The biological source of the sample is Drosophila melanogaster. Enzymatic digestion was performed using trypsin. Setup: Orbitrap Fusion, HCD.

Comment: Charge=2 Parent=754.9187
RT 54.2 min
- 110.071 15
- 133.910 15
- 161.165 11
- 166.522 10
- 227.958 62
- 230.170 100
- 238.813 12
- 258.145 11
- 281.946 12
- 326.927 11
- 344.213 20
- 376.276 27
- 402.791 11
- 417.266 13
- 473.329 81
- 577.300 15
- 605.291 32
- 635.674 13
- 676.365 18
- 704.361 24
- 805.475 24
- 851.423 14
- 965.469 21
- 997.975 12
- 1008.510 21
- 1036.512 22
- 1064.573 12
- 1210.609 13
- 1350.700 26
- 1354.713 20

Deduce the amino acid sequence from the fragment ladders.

Given a precursor m/z of 754.9187 and a charge of 2+, the neutral mass equals 1507.823 Da.

y ions: C-terminus first, starting mass water plus a proton (19.018):
y1 376.276: +357.258 = K(+229.16)
y2 473.329: +97.053 = P
y ion 805.475: +332.146 = an unread stretch
y ion 1064.573: +259.098 = perhaps C(+57.02) + V, or M + Q (order unknown)
From the last y ion to the intact peptide (MH+): 444.26 = perhaps N + T, or Q + S, after taking off the terminal +229.16 (order unknown)

b ladder (N-terminus first), start = proton (1.007):
b1 344.213: +343.206 = N with the terminal +229.16
b3 605.291: +261.078 = perhaps C(+57.02) + T, or M(+15.99) + N (order unknown)
b4 704.361: +99.070 = V
b5 851.423: +147.062 = F
b ion 965.469: +114.046 = tentatively N, or G + G
b ion 1036.512: +71.043 = A
Whole peptide (MH+, less water) minus the last b ion: 454.31 = perhaps K(+229.16) + P (order unknown)

Given the precursor mass, the b ion at 344.213 and the y ion at 1064.573 break bonds that are 101.05 apart: T
Given the precursor mass, the b ion at 605.291 and the y ion at 1064.573 break bonds that are 160.03 apart: C(+57.02)

Together the steps give (tmt)-NTC(cam)VF[gap 114.046]APK(tmt), with each open stretch written as its mass.

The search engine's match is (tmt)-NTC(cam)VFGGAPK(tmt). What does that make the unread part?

The gap of 114.046 is GG, calculated 114.043.
The peptide's calculated mass is 1507.822 Da.

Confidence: 99%
Ions assigned: 376.276 y1+ +K(tmt) | 473.329 y2+ +P | 805.475 y6+ | 1064.573 y8+ +C(cam)V | 344.213 b1+ +(tmt)-N | 605.291 b3+ +TC(cam) | 704.361 b4+ +V | 851.423 b5+ +F | 965.469 b7+ +GG | 1036.512 b8+ +A | 417.266 a2+ | 577.300 a3+ | 676.365 a4+ | 1008.510 a8+ | 230.170 tag ion